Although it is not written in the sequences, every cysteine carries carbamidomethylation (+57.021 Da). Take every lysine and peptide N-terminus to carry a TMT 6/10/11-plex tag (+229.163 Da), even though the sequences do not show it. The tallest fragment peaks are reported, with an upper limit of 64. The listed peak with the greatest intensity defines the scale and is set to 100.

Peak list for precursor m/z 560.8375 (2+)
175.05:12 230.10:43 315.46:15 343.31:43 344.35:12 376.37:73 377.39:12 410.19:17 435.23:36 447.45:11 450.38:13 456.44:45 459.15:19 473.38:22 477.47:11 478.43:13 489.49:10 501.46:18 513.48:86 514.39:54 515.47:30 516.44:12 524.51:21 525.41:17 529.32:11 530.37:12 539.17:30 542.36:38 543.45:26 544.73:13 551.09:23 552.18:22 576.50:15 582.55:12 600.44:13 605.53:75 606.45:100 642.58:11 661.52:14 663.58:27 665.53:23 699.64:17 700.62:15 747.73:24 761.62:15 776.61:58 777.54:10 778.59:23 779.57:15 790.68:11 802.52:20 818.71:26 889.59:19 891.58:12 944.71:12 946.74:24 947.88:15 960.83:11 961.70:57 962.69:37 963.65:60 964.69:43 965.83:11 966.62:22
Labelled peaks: 665.53 is y6, 778.59 is y7 +L, 343.31 is b1 +L, 456.44 is b2 +L, 513.48 is b3 +G, 747.73 is b5 +SF, 818.71 is b6 +A, 946.74 is b7 +Q, 582.55 is b4-H2O, 315.46 is a1, 790.68 is a6, 779.57 is y7 isotope, 947.88 is b7 isotope
Peptide matches: {"LLGSFAQR": "firm"}
PTMs: only the fixed ones; Theoretical neutral mass: 1119.6603 Da; Mass error: +0.1 ppm; Explained intensity: 22%; Bond coverage: 6 of 7; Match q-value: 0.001; Protein: tetrahydrofolate synthase (Synpcc7942_0944, Q31PP5); Position in protein: 9-16

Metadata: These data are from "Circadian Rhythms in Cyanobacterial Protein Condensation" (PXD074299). The sample comes from Synechococcus elongatus PCC 7942 = FACHB-805. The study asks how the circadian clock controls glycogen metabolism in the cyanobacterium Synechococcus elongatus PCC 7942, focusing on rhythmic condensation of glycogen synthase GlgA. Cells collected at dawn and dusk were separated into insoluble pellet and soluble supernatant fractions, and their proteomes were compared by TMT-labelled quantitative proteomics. Experimental condition: strain: PCC 7942; time: dusk; extract: insoluble pellet fraction. The peptides result from digestion with trypsin. Fragmentation: CID; instrument: Orbitrap Fusion Lumos. Expect fragment mass errors of up to 0.5 m/z.